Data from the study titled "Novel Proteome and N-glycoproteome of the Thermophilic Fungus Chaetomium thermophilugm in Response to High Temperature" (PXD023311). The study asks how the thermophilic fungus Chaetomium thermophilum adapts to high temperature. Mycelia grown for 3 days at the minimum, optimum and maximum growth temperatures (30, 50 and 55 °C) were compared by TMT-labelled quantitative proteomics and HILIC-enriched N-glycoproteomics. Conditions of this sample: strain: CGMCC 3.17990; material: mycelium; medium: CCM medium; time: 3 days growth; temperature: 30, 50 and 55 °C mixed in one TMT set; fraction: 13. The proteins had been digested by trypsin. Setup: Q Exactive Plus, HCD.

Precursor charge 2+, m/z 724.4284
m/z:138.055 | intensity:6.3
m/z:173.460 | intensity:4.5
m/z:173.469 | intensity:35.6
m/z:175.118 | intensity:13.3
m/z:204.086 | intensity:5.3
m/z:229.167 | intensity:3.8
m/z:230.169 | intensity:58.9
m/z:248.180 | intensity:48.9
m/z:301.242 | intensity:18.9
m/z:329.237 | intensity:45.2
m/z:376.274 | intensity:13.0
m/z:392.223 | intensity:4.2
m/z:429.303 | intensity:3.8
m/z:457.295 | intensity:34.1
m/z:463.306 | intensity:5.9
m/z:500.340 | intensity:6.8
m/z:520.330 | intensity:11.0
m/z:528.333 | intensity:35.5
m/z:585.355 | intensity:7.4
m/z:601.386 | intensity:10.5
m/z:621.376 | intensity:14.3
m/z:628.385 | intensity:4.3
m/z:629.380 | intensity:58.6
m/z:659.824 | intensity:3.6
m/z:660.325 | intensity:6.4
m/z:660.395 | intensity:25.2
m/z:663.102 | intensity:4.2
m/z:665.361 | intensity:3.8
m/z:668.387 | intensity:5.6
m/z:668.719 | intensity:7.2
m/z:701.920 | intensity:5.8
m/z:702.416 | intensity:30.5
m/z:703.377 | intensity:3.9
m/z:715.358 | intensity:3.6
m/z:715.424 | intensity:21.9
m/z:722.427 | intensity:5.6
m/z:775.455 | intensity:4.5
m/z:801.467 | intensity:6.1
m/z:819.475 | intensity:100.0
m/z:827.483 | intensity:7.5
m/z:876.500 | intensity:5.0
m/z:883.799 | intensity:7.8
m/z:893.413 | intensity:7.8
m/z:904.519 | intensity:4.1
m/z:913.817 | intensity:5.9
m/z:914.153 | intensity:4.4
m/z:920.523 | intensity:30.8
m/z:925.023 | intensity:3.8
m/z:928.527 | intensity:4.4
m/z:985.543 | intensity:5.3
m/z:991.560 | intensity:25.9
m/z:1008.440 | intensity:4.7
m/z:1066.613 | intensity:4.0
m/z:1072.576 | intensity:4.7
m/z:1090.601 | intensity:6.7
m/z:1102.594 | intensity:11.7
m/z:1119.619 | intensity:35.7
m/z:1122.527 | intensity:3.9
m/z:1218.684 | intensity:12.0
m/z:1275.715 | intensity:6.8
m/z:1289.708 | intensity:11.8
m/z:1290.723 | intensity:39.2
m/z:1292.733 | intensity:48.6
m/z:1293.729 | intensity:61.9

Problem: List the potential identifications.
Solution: (tmt)-VQATPTTGSK(tmt) - 99%

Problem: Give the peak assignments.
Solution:
ion	m/z
tag ion	230.169
a1	301.242
b1	329.237
y1	376.274
a2	429.303
b2	457.295
y2	463.306
a3	500.340
y3	520.330
b3	528.333
a4	601.386
y4	621.376
b4	629.380
precursor-H2O(2+)	715.424
y5	722.427
y6-H2O	801.467
y6	819.475
b6	827.483
y7	920.523
b7	928.527
b8	985.543
y8	991.560
b9	1072.576
y9-NH3	1102.594
y9	1119.619

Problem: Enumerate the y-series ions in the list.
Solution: y1, y2, y3, y4, y5, y6, y7, y8 and y9.